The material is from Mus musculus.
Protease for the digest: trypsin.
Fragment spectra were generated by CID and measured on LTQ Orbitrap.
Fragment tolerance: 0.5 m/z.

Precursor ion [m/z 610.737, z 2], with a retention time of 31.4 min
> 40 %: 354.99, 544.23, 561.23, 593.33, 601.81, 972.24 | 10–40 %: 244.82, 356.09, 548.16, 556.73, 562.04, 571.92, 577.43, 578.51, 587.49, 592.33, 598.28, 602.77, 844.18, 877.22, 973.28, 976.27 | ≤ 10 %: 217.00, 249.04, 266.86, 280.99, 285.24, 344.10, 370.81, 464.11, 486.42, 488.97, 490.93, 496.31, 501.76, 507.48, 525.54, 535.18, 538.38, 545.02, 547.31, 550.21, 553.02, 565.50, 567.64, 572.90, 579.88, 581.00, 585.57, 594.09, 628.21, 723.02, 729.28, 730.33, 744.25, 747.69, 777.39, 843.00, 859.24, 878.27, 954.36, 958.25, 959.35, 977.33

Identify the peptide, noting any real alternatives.
#1 DEVFHTDQDD | high

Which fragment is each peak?
217.00 = a2; 244.82 = b2; 249.04 = y2; 344.10 = b3; 490.93 = b4; 544.23 = b9++ or y9-H2O++; 553.02 = y9++; 593.33 = y5; 601.81 = parent-H2O++; 628.21 = b5; 729.28 = b6; 730.33 = y6; 844.18 = b7; 859.24 = y7-H2O; 877.22 = y7; 878.27 = y7 13C; 954.36 = b8-H2O; 958.25 = y8-H2O; 959.35 = y8-NH3; 972.24 = b8; 973.28 = b8 13C; 976.27 = y8; 977.33 = y8 13C

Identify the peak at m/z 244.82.
Peak m/z 244.82 -> b2: the first 2 residues (DE), charge 1+.

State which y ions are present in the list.
y2, y5, y6, y7, y8 and y9.

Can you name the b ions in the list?
b2, b3, b4, b5, b6, b7 and b8.